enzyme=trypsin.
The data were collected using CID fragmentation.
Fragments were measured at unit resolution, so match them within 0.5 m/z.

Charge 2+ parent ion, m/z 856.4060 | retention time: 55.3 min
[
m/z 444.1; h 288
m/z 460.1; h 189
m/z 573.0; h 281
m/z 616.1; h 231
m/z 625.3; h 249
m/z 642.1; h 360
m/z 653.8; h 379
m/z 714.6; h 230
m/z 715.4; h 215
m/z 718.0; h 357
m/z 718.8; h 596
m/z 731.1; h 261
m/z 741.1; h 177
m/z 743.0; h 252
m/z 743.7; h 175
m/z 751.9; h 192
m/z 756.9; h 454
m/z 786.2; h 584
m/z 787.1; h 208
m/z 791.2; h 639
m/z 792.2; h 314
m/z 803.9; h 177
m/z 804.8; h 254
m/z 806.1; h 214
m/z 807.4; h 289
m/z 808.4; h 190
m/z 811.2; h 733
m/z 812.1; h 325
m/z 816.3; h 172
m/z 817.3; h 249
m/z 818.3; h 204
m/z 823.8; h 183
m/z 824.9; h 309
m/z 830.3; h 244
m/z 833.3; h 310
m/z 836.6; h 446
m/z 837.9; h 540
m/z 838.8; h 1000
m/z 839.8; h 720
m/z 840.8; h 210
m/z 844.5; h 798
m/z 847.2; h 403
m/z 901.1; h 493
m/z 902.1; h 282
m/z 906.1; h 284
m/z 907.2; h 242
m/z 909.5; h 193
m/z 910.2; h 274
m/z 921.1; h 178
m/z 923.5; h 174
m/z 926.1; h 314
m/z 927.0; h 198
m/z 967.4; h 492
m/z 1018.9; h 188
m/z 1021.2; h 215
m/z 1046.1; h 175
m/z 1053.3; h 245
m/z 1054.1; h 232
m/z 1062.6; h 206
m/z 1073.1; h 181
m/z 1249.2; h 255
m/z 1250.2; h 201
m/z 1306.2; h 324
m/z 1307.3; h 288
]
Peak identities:
y4: 460.1
y7 +PYA: 791.2
y11²⁺: 625.3
y12²⁺ +G: 653.8
y13²⁺ +E: 718.8
p-H2O²⁺: 847.2
y7 isotope: 792.2
Ranking:
#1 LYEGPMDDPYATAIR	firm
Calculated monoisotopic mass: 1710.7923 Da
Error: +3.0 ppm
Bonds covered: 5 of 14
Specificity: one end was not made by the enzyme